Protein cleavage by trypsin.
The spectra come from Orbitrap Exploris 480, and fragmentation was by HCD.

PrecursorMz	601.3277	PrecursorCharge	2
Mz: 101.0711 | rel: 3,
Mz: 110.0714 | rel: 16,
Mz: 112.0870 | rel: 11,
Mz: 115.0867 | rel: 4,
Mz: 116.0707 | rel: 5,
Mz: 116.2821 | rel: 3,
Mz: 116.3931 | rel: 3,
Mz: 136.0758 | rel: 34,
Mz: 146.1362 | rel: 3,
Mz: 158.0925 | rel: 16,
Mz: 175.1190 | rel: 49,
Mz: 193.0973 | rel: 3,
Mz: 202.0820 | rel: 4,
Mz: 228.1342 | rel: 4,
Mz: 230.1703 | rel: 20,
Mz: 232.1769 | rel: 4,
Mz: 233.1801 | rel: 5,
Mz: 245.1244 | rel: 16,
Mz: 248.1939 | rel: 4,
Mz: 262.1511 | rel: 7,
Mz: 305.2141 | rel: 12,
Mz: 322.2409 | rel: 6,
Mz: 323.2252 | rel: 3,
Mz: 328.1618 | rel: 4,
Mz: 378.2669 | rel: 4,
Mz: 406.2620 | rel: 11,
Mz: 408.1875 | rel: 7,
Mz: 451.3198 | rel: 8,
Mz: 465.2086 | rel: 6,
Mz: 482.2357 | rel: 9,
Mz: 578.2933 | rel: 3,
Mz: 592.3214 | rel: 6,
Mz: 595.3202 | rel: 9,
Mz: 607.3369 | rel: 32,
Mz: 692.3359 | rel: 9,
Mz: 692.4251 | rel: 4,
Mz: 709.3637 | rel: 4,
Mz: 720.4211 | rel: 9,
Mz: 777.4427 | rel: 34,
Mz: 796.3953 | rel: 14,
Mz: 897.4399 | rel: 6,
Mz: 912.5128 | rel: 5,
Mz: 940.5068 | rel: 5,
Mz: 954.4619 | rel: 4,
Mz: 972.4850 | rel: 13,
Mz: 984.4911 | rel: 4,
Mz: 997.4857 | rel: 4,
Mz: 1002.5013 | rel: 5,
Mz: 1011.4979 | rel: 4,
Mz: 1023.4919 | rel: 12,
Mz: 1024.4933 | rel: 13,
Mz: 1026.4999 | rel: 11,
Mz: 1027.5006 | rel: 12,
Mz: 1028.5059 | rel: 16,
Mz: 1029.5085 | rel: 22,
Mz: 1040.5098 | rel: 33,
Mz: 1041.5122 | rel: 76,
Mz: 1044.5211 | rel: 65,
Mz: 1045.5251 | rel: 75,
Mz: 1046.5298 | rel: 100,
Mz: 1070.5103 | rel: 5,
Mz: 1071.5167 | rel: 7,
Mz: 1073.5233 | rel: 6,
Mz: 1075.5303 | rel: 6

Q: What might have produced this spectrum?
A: [TMTpro]-TSNLGYSR
Est. probability: 99%

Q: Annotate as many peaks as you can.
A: 175.12 = y1 | 136.08 = Imm-Y | 777.44 = b5 | 607.34 = b3 | 158.09 = y1-NH3 | 245.12 = y2-NH3 | 796.40 = y7 | 305.21 = whole tag | 112.09 = Imm-R-NH3 | 406.26 = b1 | 595.32 = y5 | 692.34 = y6-NH3 | 482.24 = y4 | 720.42 = b4 | 262.15 = y2 | 408.19 = y3-NH3 | 465.21 = y4-NH3 | 592.32 = precursor-H2O^2+ | 912.51 = a6 | 940.51 = b6 | 692.43 = a4 | 709.36 = y6 | 378.27 = a1 | 578.29 = y5-NH3